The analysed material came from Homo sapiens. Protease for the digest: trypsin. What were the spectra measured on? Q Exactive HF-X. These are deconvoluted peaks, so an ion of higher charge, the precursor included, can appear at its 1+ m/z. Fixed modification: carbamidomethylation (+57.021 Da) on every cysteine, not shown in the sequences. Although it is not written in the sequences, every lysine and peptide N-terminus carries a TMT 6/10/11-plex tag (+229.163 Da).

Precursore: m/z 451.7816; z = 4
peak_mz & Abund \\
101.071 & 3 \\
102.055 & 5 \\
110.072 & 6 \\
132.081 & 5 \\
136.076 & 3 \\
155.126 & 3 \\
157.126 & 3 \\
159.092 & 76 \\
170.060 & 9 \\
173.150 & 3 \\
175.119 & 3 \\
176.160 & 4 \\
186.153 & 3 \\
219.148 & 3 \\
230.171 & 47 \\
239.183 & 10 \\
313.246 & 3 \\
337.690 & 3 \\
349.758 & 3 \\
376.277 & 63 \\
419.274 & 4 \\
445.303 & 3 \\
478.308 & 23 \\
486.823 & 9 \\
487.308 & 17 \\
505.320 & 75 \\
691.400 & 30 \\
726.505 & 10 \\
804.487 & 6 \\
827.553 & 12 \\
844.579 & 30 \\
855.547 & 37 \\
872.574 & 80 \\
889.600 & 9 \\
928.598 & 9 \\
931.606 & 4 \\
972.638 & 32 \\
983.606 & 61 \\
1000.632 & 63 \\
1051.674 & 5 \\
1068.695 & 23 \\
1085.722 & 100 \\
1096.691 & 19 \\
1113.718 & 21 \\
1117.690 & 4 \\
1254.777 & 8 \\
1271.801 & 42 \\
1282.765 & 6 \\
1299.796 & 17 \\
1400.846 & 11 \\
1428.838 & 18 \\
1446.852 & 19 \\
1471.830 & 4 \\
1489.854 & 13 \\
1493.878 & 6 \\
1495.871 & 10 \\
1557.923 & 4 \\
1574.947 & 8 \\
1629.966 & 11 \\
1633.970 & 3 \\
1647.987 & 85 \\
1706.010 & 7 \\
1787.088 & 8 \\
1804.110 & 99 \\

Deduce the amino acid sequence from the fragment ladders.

With a charge of 4+, the precursor at m/z 451.7816 amounts to 1803.097 Da as a neutral molecule.

Starting from water plus a proton (19.018), the y series reads from the C-terminus:
y1 376.277: +357.259 = K(+229.16)
y2 505.320: +129.043 = E
y3 691.400: +186.080 = W
y4 804.487: +113.087 = L/I
How far from the last y ion to MH+? 999.62 = an unread stretch

b series (read from the N-terminus; start 1.007, a proton):
b? 872.574: +871.567 = an unread stretch
b? 1000.632: +128.058 = Q
b? 1113.718: +113.086 = L/I
b? 1299.796: +186.078 = W
b? 1428.838: +129.042 = E
Step from the final b ion to the whole peptide (MH+ - H2O): 357.26 = K(+229.16)

These singly charged ions give only part of the sequence: <gap 871.567>QLWEK. Leu and Ile weigh the same, so both are written L.

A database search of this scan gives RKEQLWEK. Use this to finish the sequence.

- [+229.1629]-RK[+229.1629]E: calculated 871.565, observed 871.567
Its calculated mass is 1803.098 Da, and the precursor gives 1803.097.

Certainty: high
Marked peaks: a5 1085.722 | precursor 1804.110 | b3 872.574 | Imm-W 159.092 | y2 505.320 | b4 1000.632 | y1 376.277 | b4-NH3 983.606 | intact tag 230.171 | a6 1271.801 | b3-NH3 855.547 | a4 972.638 | y3 691.400 | a3 844.579 | b5 1113.718 | b5-NH3 1096.691 | b7 1428.838 | b6 1299.796 | y2-H2O 487.308 | y7-H2O 1400.846 | b2-NH3 726.505 | y4 804.487 | b6-NH3 1282.765 | Imm-E 102.055 | y3-NH3++ 337.690 | Imm-Q 101.071